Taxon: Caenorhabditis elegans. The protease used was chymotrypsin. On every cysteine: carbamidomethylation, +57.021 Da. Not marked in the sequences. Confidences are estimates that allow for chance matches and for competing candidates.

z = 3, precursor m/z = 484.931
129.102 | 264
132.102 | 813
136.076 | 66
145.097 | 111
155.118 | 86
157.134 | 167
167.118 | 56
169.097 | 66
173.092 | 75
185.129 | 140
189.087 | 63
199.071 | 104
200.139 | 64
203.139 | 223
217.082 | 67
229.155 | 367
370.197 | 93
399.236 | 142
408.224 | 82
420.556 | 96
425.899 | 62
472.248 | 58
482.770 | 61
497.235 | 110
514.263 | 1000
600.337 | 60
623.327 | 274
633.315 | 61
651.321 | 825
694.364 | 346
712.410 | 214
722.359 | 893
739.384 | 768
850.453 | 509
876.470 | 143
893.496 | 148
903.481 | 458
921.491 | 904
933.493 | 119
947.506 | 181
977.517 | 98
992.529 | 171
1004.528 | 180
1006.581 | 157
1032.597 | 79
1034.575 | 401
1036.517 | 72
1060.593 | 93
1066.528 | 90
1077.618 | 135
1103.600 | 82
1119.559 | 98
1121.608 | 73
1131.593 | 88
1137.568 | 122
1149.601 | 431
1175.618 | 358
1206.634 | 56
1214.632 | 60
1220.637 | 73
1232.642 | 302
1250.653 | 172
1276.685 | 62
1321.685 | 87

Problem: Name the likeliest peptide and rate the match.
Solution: RLEDHAKALDTAL (99%)

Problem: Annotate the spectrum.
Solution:
132.102: y1 +L
203.139: y2 +A
399.236: b3 +RLE
514.263: b4 +D
651.321: b5 +H
722.359: b6 +A
850.453: b7 +K
921.491: b8 +A
1034.575: b9 +L
1149.601: b10 +D
1250.653: b11 +T
1321.685: b12 +A
185.129: y2-H2O
497.235: b4-NH3
633.315: b5-H2O
903.481: b8-H2O
1131.593: b10-H2O
1232.642: b11-H2O
623.327: a5
694.364: a6
893.496: a8
1006.581: a9
1121.608: a10
145.097: int TA-CO
173.092: int TA
189.087: int DT-CO
199.071: int DT-H2O
200.139: int AK
217.082: int DT